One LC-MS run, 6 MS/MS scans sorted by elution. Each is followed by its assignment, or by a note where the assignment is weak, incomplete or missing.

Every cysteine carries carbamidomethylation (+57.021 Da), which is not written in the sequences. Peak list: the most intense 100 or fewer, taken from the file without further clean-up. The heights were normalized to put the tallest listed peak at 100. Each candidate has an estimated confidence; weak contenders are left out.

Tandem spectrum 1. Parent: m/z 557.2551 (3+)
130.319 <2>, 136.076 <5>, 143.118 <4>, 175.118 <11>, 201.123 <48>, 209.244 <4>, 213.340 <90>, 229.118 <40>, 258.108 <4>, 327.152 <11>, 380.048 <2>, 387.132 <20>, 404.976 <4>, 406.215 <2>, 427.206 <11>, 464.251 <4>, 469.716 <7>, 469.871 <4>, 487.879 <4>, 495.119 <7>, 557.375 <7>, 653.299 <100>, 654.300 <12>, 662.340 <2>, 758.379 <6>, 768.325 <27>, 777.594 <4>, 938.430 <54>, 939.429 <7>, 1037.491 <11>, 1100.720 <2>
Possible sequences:
1) VEEGAM(ox)VGIDPEHDR | confident
Chemical formula: C68H108N20O27S
Calculated monoisotopic mass: 1668.7413 Da
Neutral mass: 1668.743 Da
Fragment matches: y1 (175.118), a2 (201.123), b2 (229.118), int(EGA) (258.108), y5^2+ (327.152), y3 (427.206), y8^2+ (469.716), y5 (653.299), y5 iso1 (654.300), y6 (768.325), y8 (938.430), y8 iso1 (939.429), y9 (1037.491)

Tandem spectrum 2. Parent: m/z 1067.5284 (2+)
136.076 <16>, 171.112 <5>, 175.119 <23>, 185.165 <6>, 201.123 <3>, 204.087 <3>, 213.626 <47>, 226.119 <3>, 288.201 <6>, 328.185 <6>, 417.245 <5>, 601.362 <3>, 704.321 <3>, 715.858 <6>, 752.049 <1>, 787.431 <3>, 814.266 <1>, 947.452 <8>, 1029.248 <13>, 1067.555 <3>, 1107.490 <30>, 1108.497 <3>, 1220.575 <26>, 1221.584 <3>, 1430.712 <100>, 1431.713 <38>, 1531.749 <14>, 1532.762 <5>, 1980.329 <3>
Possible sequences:
1) VLDAGM(ox)TPILCCGEALE(me)VR | possible
2) VLDAGM(ox)TPILCCGEALEVR(me) | unlikely
Neutral mass: 2133.042 Da
Fragment matches (best match): y1 (175.119), a2 (185.165), b3 (328.185), y3 (417.245), y5 (601.362), b7 (704.321), y12^2+ (715.858), y7 (787.431), y8 (947.452), y9 (1107.490), y9 iso1 (1108.497), y10 (1220.575), y10 iso1 (1221.584), y12 (1430.712), y12 iso1 (1431.713), y13 (1531.749), y13 iso1 (1532.762)

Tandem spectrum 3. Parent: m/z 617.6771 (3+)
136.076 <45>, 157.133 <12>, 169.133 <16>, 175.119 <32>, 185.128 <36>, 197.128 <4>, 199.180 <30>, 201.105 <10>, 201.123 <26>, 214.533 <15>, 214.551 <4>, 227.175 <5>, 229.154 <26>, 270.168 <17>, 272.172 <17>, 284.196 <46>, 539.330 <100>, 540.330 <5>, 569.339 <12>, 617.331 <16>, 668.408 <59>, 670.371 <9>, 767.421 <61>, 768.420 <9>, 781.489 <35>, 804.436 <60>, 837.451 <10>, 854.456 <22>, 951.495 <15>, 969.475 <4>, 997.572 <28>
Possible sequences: unassigned
Neutral mass: 1850.009 Da

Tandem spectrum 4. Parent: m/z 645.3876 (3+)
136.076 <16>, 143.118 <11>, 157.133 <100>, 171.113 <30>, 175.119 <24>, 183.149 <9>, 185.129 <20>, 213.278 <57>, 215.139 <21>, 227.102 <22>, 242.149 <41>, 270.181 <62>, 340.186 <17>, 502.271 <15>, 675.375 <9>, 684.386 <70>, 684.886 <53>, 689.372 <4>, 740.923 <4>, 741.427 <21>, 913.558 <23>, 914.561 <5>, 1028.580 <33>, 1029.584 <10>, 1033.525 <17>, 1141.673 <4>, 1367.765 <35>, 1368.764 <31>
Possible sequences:
1) AIGLVLPELN(deam)GKLIGAAQR | confident
Chemical formula: C87H152N24O25
Calculated monoisotopic mass: 1933.1360 Da
Neutral mass: 1933.141 Da
Fragment matches: int(IG-28) (143.118), a2 (157.133), int(IG) (171.113), y1 (175.119), b2 (185.129), int(PE) (227.102), b3 (242.149), int(GLV) (270.181), int(LPE) (340.186), y5 (502.271), y13-18^2+ (675.375), y13^2+ (684.386), y13^2+ iso1 (684.886), y14^2+ (740.923), y9 (913.558), y9 iso1 (914.561), y10 (1028.580), y10 iso1 (1029.584), y11 (1141.673), y13 (1367.765), y13 iso1 (1368.764)

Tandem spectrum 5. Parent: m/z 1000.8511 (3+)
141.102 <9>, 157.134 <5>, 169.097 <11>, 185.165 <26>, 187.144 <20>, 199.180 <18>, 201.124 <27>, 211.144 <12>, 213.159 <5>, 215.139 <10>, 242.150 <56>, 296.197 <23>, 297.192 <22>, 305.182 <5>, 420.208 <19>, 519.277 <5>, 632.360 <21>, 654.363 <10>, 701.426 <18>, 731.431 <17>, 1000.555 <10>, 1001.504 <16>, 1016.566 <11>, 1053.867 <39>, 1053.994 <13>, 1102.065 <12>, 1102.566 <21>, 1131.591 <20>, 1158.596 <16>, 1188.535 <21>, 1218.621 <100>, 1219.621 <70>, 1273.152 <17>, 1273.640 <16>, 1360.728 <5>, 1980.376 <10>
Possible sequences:
1) ALGMPAIVGTGQEVTDQLSDGDIVLVDGTK via the M+1 peak | probable
Chemical formula: C128H215N33O47S
Calculated monoisotopic mass: 2998.5169 Da
Neutral mass: 2999.531 Da (M+1 peak)
Fragment matches: int(PA-28) (141.102), a2 (157.134), int(PA) (169.097), int(IV-28) (185.165), int(VT) (201.124), int(IV) (213.159), b3 (242.150), y3 (305.182), y4 (420.208), y5 (519.277), y6 (632.360), b7 (654.363), y7 (731.431), y10 (1016.566), y11 (1131.591), y12 (1218.621), y12 iso1 (1219.621)

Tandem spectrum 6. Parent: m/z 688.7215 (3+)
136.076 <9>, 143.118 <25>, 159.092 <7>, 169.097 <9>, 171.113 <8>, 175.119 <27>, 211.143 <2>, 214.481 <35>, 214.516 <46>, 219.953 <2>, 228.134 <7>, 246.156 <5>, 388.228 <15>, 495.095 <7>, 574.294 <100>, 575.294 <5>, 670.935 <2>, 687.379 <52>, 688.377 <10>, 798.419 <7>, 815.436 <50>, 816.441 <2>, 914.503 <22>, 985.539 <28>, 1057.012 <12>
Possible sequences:
1) GLANDLLTPALAVQLGQ(deam)AAAR | probable
Chemical formula: C90H154N26O29
Calculated monoisotopic mass: 2063.1375 Da
Neutral mass: 2063.143 Da
Fragment matches: a2 (143.118), int(PA) (169.097), b2 (171.113), y1 (175.119), int(VQ) (228.134), y2 (246.156), y4 (388.228), y6 (574.294), y6 iso1 (575.294), y8 (815.436), y8 iso1 (816.441), y9 (914.503), y10 (985.539)

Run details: Proteins were cut into peptides with trypsin. Instrument | Q Exactive.